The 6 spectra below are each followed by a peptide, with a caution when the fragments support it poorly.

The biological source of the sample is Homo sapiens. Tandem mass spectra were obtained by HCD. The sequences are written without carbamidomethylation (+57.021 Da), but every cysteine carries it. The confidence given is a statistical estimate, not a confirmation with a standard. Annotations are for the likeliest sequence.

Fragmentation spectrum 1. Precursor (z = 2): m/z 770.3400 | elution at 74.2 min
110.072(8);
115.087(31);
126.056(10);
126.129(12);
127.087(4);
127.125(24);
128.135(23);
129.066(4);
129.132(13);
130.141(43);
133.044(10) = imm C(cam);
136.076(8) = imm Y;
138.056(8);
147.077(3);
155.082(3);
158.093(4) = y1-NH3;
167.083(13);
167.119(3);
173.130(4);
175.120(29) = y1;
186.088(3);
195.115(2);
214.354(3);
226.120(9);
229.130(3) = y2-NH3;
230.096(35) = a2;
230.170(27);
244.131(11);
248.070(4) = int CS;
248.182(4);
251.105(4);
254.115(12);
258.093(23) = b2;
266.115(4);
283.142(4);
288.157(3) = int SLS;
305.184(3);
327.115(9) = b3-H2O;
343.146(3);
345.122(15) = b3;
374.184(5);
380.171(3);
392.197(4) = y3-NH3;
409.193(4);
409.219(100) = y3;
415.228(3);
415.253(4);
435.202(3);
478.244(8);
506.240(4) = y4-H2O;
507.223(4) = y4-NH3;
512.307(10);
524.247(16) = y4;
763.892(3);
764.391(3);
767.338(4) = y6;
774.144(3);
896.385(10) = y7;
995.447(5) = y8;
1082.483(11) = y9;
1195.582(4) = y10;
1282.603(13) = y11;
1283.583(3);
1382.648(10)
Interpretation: PCSLSVENEN(+0.98)YAR (very high)
Elemental formula: C63H98N18O25S
Bond coverage: 9 of 12

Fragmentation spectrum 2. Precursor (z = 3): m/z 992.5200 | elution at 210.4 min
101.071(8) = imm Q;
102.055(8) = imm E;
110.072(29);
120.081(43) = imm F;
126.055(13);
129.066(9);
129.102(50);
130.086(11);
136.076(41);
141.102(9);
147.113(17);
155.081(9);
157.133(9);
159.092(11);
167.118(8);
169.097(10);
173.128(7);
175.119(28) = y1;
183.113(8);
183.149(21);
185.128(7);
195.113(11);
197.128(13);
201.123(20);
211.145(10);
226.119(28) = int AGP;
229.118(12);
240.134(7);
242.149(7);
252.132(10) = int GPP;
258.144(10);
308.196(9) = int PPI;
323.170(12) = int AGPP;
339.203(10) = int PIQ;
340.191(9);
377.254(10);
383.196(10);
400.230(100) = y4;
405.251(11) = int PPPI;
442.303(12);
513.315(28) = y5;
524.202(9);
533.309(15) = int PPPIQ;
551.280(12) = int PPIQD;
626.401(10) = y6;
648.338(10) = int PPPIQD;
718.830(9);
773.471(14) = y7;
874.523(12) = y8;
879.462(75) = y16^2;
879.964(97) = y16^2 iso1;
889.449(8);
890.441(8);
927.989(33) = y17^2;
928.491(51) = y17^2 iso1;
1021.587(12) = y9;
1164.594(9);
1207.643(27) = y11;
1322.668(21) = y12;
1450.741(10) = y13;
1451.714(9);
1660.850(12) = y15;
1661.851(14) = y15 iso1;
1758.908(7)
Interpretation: LLMPPVEVGGAGPPPIQDGEFTFLLPAGR (high)
Elemental formula: C138H215N33O38S
Bond coverage: 13 of 28

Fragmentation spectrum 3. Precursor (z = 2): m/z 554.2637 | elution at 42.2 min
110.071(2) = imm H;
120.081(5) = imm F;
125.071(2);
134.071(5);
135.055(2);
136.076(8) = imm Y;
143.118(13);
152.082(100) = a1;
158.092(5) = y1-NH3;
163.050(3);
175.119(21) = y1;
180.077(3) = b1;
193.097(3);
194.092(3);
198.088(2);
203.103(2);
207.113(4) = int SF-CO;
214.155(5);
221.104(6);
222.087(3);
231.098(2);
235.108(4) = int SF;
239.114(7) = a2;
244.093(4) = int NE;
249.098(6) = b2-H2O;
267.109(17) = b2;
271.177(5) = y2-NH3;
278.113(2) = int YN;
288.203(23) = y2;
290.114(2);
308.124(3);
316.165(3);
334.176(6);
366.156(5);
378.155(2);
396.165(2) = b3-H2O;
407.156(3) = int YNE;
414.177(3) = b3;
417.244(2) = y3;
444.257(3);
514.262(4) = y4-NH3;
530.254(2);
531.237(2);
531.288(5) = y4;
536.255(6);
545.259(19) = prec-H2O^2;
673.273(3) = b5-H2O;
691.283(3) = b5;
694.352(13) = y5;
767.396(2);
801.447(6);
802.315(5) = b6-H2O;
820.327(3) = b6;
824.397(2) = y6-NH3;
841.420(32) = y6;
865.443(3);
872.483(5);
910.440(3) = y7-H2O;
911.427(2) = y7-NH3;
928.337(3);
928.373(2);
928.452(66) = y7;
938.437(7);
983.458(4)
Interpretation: (+42.01)-HSFYNELR (very high)
Elemental formula: C50H70N14O15
Bond coverage: 7 of 7

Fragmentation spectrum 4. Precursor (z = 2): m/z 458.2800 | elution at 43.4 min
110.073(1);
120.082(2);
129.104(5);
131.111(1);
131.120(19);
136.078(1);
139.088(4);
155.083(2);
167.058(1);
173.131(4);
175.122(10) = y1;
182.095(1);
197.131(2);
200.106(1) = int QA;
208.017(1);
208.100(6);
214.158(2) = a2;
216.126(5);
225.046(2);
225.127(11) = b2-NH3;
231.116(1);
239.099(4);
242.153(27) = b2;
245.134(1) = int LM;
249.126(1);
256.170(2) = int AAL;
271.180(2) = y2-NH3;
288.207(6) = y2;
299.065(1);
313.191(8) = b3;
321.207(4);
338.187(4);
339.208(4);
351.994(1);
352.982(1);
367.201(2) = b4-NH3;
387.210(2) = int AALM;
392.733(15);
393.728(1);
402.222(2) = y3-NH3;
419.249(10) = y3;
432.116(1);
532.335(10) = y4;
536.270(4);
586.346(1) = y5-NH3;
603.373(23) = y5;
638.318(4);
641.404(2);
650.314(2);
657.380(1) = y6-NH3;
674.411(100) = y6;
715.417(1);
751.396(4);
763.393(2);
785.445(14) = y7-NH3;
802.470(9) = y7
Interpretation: LQAALMLR (very high)
Elemental formula: C40H74N12O10S
Bond coverage: 7 of 7

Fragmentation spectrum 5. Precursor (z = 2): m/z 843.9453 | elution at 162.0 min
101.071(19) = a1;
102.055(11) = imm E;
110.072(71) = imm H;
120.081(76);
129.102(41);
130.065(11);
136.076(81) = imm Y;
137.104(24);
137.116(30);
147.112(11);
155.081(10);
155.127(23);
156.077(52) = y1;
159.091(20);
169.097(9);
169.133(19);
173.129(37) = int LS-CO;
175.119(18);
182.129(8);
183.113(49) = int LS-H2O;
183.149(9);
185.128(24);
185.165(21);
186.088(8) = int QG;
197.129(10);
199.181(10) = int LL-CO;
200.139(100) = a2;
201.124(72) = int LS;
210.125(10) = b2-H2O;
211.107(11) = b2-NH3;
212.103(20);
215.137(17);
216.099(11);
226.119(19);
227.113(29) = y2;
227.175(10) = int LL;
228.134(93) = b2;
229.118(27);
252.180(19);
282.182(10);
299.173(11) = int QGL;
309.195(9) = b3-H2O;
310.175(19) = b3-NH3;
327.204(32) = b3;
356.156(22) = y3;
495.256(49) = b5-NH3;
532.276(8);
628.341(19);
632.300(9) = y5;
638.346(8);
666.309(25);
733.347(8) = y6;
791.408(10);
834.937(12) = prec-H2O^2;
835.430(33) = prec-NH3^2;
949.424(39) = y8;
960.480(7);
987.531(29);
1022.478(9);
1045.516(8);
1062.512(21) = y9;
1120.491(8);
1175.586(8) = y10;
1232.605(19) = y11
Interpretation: QVVQGLLSETYLEAH (very high)
Elemental formula: C75H119N19O25
Bond coverage: 11 of 14

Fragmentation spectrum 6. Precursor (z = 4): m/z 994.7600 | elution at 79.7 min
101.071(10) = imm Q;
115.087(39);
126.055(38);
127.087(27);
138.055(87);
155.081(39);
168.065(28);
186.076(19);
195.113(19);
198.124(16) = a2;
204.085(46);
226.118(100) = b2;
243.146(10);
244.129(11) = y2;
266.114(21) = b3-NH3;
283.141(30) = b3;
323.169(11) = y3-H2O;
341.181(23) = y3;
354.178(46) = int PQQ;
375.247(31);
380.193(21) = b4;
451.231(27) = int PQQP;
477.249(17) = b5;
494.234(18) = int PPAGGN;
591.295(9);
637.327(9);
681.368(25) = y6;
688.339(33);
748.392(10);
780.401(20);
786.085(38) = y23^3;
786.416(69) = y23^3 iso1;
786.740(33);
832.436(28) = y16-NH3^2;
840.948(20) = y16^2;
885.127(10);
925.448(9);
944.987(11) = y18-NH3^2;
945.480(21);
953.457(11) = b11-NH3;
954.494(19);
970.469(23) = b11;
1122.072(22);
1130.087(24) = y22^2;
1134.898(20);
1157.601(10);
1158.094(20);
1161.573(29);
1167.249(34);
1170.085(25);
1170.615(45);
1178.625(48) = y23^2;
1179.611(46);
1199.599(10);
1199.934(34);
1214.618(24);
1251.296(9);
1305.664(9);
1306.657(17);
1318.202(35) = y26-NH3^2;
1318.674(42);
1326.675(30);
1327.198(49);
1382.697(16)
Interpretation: PQGPPPPAGGNPQQPQAPPAGQPQGPPRPPQGGRPSRPPQ with an M+1 precursor (low) / PQGPPPPAGGNPQQPQ(+0.98)APPAGQPQGPPRPPQGGRPSRPPQ (very low) / PQGPPPPAGGNPQQ(+0.98)PQAPPAGQPQGPPRPPQGGRPSRPPQ (very low) / PQGPPPPAGGNPQ(+0.98)QPQAPPAGQPQGPPRPPQGGRPSRPPQ (very low)